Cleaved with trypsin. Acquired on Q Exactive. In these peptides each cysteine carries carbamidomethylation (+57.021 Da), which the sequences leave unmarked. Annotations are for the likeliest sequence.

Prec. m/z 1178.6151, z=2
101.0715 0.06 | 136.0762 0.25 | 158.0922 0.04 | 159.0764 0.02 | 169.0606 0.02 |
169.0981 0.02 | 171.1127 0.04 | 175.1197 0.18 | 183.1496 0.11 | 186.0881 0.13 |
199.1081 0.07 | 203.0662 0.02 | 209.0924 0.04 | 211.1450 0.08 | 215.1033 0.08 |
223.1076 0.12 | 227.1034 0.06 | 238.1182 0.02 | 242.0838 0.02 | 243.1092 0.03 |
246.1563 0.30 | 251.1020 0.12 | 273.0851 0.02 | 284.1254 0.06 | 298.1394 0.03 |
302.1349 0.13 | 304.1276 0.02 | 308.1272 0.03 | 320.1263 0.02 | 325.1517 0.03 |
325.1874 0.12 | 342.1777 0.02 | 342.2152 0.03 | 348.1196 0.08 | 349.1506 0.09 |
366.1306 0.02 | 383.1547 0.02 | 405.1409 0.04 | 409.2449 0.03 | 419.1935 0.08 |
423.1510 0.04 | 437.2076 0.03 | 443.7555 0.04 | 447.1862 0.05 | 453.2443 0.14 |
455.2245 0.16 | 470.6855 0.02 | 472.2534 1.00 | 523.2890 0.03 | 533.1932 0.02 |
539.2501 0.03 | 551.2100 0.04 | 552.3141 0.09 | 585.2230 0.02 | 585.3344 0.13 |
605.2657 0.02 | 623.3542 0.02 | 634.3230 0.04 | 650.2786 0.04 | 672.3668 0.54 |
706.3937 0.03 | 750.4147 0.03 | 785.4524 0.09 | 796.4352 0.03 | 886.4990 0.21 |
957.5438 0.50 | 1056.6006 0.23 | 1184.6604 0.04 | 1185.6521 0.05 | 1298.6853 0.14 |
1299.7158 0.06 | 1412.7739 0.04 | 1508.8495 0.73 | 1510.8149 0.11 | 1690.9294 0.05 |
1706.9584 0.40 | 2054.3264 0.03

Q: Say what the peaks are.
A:
175.12,y1
246.16,y2
472.25,y4
585.33,y5
672.37,y6
785.45,y7
886.50,y8
957.54,y9
1056.60,y10
1184.66,y11
1298.69,y12
706.39,y13^2
1508.85,y14
1706.96,y16
215.10,b2
302.13,b3
650.28,b6
158.09,y1-17
455.22,y4-17
796.44,y15-18^2
284.13,b3-18
447.19,b4-18
171.11,internal VA
183.15,internal PL-28
186.09,internal GQ
199.11,internal PT
203.07,internal DS
209.09,internal PE-18
211.15,internal PL
223.11,internal SY-28
227.10,internal PE
243.11,internal NQ
251.10,internal SY
298.14,internal PEA
308.13,internal SYG
325.19,internal PLN
342.18,internal NQV
348.12,internal DSY-18
349.15,internal YGQ
366.13,internal DSY
409.24,internal PTPL
423.15,internal DSYG
453.24,internal PLNQ
523.29,internal PTPLN
552.31,internal PLNQV
623.35,internal PLNQVA
101.07,imm(Q)
136.08,imm(Y)

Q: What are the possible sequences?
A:
- VDSYGQPTPLNQVATISIPEAR 0.99

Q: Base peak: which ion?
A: The ion observed at m/z 472.2534 is y4. It represents the last 4 residues (PEAR), charge 1+.